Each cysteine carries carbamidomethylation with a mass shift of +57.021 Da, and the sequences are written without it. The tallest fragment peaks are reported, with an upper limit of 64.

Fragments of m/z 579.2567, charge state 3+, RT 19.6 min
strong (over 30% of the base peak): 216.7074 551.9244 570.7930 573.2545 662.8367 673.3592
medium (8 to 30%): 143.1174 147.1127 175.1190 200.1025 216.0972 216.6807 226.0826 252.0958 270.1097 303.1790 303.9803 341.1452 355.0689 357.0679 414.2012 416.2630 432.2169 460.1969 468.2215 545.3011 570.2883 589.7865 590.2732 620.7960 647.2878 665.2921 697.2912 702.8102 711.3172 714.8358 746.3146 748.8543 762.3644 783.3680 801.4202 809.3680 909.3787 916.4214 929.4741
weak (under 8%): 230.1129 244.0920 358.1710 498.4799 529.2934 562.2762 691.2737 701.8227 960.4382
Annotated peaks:
147.1127,y1 +K
665.2921,y5
647.2878,y10 2+
711.3172,y11 2+ +Q
244.0920,b2 +QD
414.2012,b7 2+
702.8102,y11-NH3 2+
226.0826,b2-H2O
697.2912,b6-NH3
216.0972,a2
573.2545,prec-H2O 3+
Peptide candidates:
#1 QDAQDRLDEM(+15.99)DQQK, very high
Elemental formula: C67H110N22O30S
Monoisotopic mass: 1734.7479 Da
Precursor mass error: +0.2 ppm
Cleavages seen: 6 of 13
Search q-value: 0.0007
Source protein: Epidermal growth factor receptor substrate 15-like 1 (EPS15L1, A0A3Q1MMI6)
Protein's organism: Bos taurus
Neutral mass: 1734.748 Da
Further peaks fit a co-eluting peptide: QTGAQQELQR (2+), giving y1 175.1190, b2 230.1129, y2 303.1790, b4 358.1710, y3 416.2630, y4 545.3011, y5 673.3592, y6 801.4202, y8 929.4741

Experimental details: This sample is of Bos taurus origin. Sample details: material: testes parenchyma. The proteins had been digested by trypsin. Run on Q Exactive, fragmented with HCD.